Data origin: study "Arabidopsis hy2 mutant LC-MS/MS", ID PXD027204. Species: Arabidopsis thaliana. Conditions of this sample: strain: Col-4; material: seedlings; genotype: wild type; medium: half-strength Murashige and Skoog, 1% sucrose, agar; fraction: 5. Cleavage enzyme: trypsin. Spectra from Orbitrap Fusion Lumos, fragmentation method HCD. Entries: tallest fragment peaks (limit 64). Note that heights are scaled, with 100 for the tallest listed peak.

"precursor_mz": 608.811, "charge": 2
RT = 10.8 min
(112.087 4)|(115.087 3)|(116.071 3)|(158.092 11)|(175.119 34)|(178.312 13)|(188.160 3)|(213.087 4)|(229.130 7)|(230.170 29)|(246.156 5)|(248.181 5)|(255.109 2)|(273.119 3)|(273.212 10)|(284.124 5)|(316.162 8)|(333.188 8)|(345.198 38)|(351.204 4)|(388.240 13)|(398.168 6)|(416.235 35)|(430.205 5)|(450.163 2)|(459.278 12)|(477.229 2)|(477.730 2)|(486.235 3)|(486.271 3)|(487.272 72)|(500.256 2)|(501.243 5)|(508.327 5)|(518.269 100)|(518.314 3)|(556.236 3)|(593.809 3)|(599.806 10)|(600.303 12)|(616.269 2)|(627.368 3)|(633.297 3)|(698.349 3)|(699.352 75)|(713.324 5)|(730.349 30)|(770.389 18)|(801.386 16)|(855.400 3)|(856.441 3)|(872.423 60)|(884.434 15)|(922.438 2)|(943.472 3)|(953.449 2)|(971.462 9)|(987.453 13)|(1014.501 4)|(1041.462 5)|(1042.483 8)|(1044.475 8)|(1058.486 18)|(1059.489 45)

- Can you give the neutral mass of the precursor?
  1215.607 Da, i.e. (m/z − 1.00728) × 2.

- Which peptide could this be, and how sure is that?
  [TMT6plex]-DAAPN[Deamidated]ANSAR (confidence 99%)

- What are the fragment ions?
  y1 +R at 175.119; y2 +A at 246.156; y3 +S at 333.188; y5 +AN at 518.269; y6 +N[Deamidated] at 633.297; y7 +P at 730.349; y8 +A at 801.386; y9 +A at 872.423; b1 +[TMT6plex]-D at 345.198; b2 +A at 416.235; b3 +A at 487.272; b5 +PN[Deamidated] at 699.352; b6 +A at 770.389; b7 +N at 884.434; b8 +S at 971.462; y1-NH3 at 158.092; y2-NH3 at 229.130; y3-NH3 at 316.162; y4-NH3 at 430.205; y5-H2O at 500.256; y5-NH3 at 501.243; y6-NH3 at 616.269; y7-NH3 at 713.324; y9-NH3 at 855.400; b8-H2O at 953.449; a2 at 388.240; a3 at 459.278; a7 at 856.441; a8 at 943.472; p-H2O++ at 599.806; p-NH3++ at 600.303; PN[Deamidated] internal at 213.087; ANS-H2O internal at 255.109; ANS internal at 273.119; APN[Deamidated] internal at 284.124; PN[Deamidated]AN internal at 398.168; PN[Deamidated]ANSA internal at 556.236; imm(R-NH3) at 112.087; whole tag at 230.170